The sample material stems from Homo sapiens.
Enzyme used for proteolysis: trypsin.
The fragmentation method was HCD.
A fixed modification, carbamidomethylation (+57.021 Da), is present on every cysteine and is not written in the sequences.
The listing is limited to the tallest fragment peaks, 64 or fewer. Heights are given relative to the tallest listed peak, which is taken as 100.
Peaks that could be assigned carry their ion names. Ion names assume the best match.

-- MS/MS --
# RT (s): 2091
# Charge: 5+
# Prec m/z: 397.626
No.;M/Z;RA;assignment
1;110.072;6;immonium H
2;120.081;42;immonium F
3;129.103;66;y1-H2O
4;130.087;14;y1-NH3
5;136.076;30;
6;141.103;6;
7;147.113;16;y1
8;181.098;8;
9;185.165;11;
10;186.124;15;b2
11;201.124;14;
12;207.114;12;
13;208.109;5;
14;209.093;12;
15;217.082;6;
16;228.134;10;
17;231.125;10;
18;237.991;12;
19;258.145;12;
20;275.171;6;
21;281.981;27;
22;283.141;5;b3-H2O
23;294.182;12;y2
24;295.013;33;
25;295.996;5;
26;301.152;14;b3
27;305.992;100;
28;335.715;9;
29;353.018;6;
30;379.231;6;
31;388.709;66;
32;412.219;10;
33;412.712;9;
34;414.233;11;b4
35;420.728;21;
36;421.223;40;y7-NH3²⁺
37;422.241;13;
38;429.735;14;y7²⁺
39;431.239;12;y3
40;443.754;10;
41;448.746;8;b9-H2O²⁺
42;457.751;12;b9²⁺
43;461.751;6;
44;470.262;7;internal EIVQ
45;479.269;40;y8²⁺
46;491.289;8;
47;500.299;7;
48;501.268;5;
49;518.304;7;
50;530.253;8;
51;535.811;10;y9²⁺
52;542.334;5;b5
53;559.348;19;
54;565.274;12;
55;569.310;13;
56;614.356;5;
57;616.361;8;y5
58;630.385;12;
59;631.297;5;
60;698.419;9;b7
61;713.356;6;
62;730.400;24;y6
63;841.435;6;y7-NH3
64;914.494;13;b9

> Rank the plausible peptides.
GKDIKGVSEIVQNGKHFK
ID confidence: 0.99

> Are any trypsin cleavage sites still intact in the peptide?
No cut occurred after K2, K5 and K15, so the count is 3.

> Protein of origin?
Fatty acid-binding protein, liver (FABP1, P07148), residues 32 to 49.

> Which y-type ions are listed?
y1, y2, y3, y5, y6, y7, y8 and y9.